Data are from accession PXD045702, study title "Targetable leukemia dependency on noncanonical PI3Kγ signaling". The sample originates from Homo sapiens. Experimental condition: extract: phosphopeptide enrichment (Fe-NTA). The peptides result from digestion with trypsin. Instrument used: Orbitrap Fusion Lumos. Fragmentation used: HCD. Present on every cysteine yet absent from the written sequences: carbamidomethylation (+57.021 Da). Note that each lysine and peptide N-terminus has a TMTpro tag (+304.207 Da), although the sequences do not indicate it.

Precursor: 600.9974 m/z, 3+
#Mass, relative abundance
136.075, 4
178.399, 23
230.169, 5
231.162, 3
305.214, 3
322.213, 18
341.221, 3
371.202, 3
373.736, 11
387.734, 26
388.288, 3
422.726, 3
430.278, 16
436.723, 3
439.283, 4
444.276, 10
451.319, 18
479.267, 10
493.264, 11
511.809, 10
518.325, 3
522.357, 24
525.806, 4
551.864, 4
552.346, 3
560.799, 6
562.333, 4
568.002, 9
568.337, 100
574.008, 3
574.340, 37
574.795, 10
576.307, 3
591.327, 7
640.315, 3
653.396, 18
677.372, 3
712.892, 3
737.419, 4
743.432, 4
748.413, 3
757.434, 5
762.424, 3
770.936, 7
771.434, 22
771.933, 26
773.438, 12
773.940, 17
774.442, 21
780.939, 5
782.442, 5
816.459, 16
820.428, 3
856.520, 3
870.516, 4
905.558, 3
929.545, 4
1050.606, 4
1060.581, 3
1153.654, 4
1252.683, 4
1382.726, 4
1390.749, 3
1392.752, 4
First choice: RIS(ph)MLYMAK
How sure: 0.99
PTMs: phosphorylation on S3
Formula: C65[13C]14H136N15[15N]4O21PS2
Explained intensity: 48%
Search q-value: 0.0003
Taxon: Homo sapiens
Observed mass: 1799.970 Da
Matched peaks: 568.337 is p-H3PO4³⁺; 387.734 is b4-H3PO4²⁺; 522.357 is y2; 653.396 is y3; 322.213 is b3-H3PO4²⁺; 451.319 is y1; 816.459 is y4; 493.264 is b5²⁺; 574.795 is b6²⁺; 444.276 is b5-H3PO4²⁺; 591.327 is b7-H3PO4²⁺; 929.545 is y5; 525.806 is b6-H3PO4²⁺; 136.075 is Imm-Y; 1050.606 is b6-H3PO4; 1252.683 is b8-H3PO4; 305.214 is tag ion; 1060.581 is y6; 640.315 is b7²⁺; 231.162 is b1²⁺; 436.723 is b4²⁺; 371.202 is b3²⁺